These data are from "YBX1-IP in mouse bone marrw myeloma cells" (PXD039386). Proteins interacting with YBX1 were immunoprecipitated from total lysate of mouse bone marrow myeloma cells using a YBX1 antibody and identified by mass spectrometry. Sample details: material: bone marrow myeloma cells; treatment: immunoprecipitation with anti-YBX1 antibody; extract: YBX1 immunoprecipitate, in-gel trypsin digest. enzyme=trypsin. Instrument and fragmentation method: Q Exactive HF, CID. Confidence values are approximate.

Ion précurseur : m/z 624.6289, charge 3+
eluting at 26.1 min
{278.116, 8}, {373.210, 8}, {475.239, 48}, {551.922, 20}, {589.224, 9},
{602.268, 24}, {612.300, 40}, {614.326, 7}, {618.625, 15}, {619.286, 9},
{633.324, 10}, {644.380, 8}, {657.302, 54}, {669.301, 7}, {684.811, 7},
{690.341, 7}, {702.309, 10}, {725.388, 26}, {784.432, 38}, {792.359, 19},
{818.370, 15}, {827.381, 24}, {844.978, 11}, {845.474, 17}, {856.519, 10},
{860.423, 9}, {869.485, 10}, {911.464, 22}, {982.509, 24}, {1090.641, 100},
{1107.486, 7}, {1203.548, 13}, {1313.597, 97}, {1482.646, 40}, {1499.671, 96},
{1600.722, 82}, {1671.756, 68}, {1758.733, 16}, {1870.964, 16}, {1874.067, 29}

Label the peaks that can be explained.
475.239 [y3], 612.300 [y4], 725.388 [y5], 911.464 [y6], 982.509 [y7], 1313.597 [y10], 657.302 [y10++], 1499.671 [y11], 1600.722 [y12], 1671.756 [y13], 373.210 [b4], 1482.646 [y11-NH3], 792.359 [y12-NH3++], 827.381 [y13-H2O++], 618.625 [prec-H2O+++]

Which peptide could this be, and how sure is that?
SLATWGNC[+57.0215]AWLHYHR
Confidence: high, 99%

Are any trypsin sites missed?
Count: 0.

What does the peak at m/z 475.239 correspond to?
The peak at m/z 475.239 is assigned to y3, which represents the last 3 residues (YHR), charge 1+.

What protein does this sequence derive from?
Antiviral innate immune response effector IFIT1 (Ifit1, Q64282), residues 91 to 105 (other genes whose proteins hold it: 1).

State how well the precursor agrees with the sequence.
The theoretical value, m/z 624.6301, yields a relative error of -2.0 ppm.